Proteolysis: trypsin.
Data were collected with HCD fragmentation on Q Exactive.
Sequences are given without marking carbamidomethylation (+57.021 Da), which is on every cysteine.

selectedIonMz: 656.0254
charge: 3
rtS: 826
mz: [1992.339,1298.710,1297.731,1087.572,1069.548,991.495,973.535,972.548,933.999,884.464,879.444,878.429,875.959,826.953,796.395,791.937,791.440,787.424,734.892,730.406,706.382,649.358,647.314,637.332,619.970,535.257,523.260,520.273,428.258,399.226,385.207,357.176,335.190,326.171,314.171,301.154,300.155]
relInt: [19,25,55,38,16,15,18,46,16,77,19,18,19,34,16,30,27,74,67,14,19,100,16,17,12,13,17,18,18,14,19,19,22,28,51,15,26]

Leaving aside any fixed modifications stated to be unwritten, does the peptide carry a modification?
No, there is none to report.

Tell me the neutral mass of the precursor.
1965.054 Da, where the mass equals 3 times (m/z − 1.00728).

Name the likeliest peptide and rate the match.
VVDALGNPIDGKGPINASTK
Confidence: almost certain, 99%

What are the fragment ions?
300.155 -> internal DAL; 314.171 -> b3; 326.171 -> internal PID; 335.190 -> y3; 357.176 -> internal DALG; 385.207 -> b4; 399.226 -> internal VDAL; 520.273 -> y5; 649.358 -> y13^2+; 706.382 -> y14^2+; 730.406 -> y7; 734.892 -> y15^2+; 787.424 -> y8; 791.440 -> y16^2+; 791.937 -> y16^2+ M+1; 826.953 -> y17^2+; 875.959 -> y18-NH3^2+; 884.464 -> y18^2+; 933.999 -> y19^2+; 972.548 -> y10; 1087.572 -> y11

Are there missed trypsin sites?
Missed cleavages: 1; C-terminal to K12.

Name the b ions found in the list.
b3 and b4.

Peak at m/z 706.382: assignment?
At m/z 706.382 the ion is y14^2+, which denotes the last 14 residues (NPIDGKGPINASTK), charge 2+.

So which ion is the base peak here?
Ion: y13^2+. m/z: 649.358. Corresponds to the last 13 residues (PIDGKGPINASTK), charge 2+.